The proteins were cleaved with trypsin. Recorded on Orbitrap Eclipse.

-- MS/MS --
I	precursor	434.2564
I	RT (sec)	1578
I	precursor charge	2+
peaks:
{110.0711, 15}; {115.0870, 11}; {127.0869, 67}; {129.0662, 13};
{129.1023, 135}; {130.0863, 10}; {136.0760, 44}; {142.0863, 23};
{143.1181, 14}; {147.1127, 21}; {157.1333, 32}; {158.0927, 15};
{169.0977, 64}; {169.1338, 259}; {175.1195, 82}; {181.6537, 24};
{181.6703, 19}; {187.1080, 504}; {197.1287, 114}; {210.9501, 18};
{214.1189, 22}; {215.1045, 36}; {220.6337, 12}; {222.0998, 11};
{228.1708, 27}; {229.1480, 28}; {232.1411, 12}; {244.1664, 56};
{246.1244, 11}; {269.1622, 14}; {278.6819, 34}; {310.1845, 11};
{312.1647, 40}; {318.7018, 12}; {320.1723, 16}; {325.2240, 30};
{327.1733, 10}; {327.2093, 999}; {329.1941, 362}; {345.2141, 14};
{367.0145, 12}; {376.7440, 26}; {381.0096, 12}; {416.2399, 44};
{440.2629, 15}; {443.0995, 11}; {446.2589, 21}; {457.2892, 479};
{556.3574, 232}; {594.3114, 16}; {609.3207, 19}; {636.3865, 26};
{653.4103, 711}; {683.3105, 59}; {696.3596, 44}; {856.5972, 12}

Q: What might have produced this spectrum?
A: DVPVKPGR - 0.99

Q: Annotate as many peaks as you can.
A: 158.09 = y1-NH3, 169.13 = internal-VP-CO, 175.12 = y1, 187.11 = a2, 197.13 = internal-VP, 215.10 = b2, 220.63 = y4-NH3++, 228.17 = internal-VK, 229.15 = y4++, 232.14 = y2, 278.68 = y5++, 312.16 = y3-NH3, 325.22 = internal-PVK, 327.21 = y6++, 329.19 = y3, 376.74 = y7++, 440.26 = y4-NH3, 457.29 = y4, 556.36 = y5, 636.39 = y6-NH3, 653.41 = y6

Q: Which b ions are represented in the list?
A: b2.

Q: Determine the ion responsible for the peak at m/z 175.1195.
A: That peak, m/z 175.1195, is y1: the last residue (R), charge 1+.

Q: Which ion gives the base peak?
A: That peak, m/z 327.2093, is y6++: the last 6 residues (PVKPGR), charge 2+.

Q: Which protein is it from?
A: ESX-5 secretion system protein EccC5 (eccC5, P9WNA5), residues 1061 to 1068.